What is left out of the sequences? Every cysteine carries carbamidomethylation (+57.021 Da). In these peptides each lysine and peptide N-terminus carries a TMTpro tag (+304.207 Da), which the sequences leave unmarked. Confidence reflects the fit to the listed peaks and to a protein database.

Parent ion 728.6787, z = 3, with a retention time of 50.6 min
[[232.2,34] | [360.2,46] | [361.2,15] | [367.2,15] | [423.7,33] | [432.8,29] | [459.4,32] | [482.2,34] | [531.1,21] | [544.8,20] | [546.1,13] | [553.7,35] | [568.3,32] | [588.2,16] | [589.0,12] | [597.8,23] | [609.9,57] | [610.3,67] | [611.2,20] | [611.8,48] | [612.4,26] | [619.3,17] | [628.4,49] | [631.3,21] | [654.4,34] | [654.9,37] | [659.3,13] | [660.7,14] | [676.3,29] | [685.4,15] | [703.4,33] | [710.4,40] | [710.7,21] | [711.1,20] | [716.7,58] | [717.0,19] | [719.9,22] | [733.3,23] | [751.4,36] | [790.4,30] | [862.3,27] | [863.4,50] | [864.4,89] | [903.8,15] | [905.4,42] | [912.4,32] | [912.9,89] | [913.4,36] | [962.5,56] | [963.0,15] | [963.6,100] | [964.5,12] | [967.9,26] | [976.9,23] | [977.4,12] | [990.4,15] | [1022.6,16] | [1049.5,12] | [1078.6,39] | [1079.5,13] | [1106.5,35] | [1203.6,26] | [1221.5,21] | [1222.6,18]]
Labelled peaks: {"963.6": "b6", "864.4": "b5", "912.9": "b15^2+", "962.5": "y9", "863.4": "b14^2+", "360.2": "y3", "905.4": "y8", "1078.6": "b7", "751.4": "b4", "1106.5": "y11", "553.7": "y11^2+", "232.2": "y2", "703.4": "y6", "459.4": "y4", "790.4": "y7", "1203.6": "y12-H2O", "967.9": "b16-H2O^2+", "976.9": "b16^2+", "631.3": "b10-H2O^2+", "1221.5": "y12", "544.8": "y11-H2O^2+", "361.2": "y3 13C", "685.4": "y6-H2O", "660.7": "y13^2+", "1079.5": "b7 13C", "964.5": "b6 13C", "1049.5": "y10"}
Assignment: DETTIVDGSGDSDQ(deam)VQGR (98%)
Modified residues: deamidation on Q14 | Formula: C81[13C]7H143N23[15N]2O39 | Protein: Chaperonin GroEL (groEL, A0A291QB28) | Protein positions: 326-343 | Protein's organism: Streptomyces formicae | Measured neutral mass: 2183.014 Da | Residues the ladder does not order: D1-T4, D13-Q14, G17-R18

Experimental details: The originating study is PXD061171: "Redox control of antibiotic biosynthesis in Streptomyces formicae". Sample source (organism): Streptomyces formicae. Conditions of this sample: material: whole-cell biomass; medium: SFM agar; time: 5 days growth. Enzyme: trypsin. Mass spectrometer Orbitrap Eclipse, fragmentation CID. Fragment m/z values are accurate only to about 0.5.